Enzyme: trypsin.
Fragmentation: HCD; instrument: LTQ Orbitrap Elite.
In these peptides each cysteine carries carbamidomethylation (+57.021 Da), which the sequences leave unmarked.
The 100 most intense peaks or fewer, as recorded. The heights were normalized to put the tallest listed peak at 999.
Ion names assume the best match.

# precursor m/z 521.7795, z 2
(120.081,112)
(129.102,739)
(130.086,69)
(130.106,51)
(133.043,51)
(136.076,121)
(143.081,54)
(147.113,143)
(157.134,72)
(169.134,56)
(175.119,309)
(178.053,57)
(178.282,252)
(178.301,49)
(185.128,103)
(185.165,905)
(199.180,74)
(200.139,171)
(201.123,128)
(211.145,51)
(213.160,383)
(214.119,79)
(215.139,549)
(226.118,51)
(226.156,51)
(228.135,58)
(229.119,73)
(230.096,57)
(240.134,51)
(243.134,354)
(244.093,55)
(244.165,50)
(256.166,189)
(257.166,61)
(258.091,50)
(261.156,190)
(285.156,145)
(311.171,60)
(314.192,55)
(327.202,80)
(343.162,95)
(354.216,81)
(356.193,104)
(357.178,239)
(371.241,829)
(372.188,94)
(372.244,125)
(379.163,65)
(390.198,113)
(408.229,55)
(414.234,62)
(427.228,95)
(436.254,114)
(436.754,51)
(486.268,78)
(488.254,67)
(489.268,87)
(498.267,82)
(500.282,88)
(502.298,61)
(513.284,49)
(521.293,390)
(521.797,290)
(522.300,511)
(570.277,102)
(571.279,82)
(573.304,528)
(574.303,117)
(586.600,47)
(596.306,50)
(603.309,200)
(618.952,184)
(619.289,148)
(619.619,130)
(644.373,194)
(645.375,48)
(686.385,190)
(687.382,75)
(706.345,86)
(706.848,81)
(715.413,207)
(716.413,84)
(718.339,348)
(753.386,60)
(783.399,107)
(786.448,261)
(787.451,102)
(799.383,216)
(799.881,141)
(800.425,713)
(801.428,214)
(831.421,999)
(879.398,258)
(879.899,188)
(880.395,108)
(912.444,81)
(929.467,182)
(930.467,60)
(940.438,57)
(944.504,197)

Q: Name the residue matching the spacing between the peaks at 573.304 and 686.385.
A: The residue matching the gap of 113.081 is leucine or isoleucine (L/I), residue mass 113.084.

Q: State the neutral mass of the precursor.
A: Evaluating 2 × (m/z − 1.00728) gives 1041.544 Da.

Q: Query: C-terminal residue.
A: That is arginine (R).

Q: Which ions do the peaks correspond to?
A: 175.119: y1, 371.241: y3, 486.268: y4, 573.304: y5, 686.385: y6, 800.425: y7, 929.467: y8, 243.134: b2, 357.178: b3, 354.216: y3-NH3, 783.399: y7-NH3, 912.444: y8-NH3, 215.139: a2, 372.244: y3 M+1, 574.303: y5 M+1, 687.382: y6 M+1, 801.428: y7 M+1, 930.467: y8 M+1

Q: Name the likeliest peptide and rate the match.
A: LENISDPVR
How sure: 0.99
Another precursor seems to contribute: VLLDNVENK, charge 2, m/z 522.29; its peaks: 147.113: y1, 213.160: b2, 261.156: y2, 390.198: y3, 489.268: y4, 603.309: y5, 718.339: y6, 831.421: y7, 944.504: y8